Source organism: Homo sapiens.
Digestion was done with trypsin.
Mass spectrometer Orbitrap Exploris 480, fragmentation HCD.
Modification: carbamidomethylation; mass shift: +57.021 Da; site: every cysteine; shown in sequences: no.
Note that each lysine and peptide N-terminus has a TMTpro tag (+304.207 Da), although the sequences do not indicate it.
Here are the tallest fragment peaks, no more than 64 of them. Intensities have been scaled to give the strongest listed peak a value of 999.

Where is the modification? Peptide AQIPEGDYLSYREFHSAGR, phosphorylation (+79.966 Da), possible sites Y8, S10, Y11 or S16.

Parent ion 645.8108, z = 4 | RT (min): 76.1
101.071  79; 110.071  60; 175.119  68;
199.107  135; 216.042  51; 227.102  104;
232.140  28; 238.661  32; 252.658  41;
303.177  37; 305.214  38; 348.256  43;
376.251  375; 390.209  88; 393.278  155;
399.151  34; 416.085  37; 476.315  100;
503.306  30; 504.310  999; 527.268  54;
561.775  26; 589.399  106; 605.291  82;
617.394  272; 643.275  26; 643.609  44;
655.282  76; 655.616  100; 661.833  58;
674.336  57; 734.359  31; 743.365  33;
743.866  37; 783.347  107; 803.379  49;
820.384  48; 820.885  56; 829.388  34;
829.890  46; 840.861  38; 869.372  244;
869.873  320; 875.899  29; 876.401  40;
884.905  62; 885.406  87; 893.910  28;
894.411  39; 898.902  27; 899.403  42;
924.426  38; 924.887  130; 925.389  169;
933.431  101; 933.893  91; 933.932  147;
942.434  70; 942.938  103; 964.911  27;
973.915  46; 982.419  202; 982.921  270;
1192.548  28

Compatible with y10++ at 605.291 and y11++ at 661.833: Y8. Not compatible: S10. Modification at Y8 explains y9++ at 561.775, y10++ at 605.291 and y11++ at 661.833; modification at Y11 does not. ion(s): y4 at 390.209, y10++ at 605.291 and y11++ at 661.833 | fits: Y8 | does not fit: S16. Y8 carries the modification: AQIPEGDY[+79.9663]LSYREFHSAGR.

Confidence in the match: 95%
Marked peaks: 101.071 = Imm-Q | 110.071 = Imm-H | 175.119 = y1 | 199.107 = internal-PE-CO | 216.042 = Imm-Y(ph) | 227.102 = internal-PE | 232.140 = y2 | 303.177 = y3 | 305.214 = cleaved tag | 348.256 = a1 | 376.251 = b1 | 390.209 = y4 | 399.151 = internal-PEGD | 416.085 = internal-GDY[+79.9663] | 476.315 = a2 | 504.310 = b2 | 527.268 = y5 | 561.775 = y9++ | 589.399 = a3 | 605.291 = y10++ | 617.394 = b3 | 655.282 = y16+++ | 655.616 = y16+++ 13C | 661.833 = y11++ | 674.336 = y6 | 783.347 = y12++ | 803.379 = y7 | 840.861 = y13++ | 869.372 = y14++ | 869.873 = y14++ 13C | 924.887 = y15-H2O++ | 925.389 = y15-H2O++ 13C | 933.893 = y15++ | 973.915 = y16-NH3++ | 982.419 = y16++ | 982.921 = y16++ 13C | 1192.548 = y10-NH3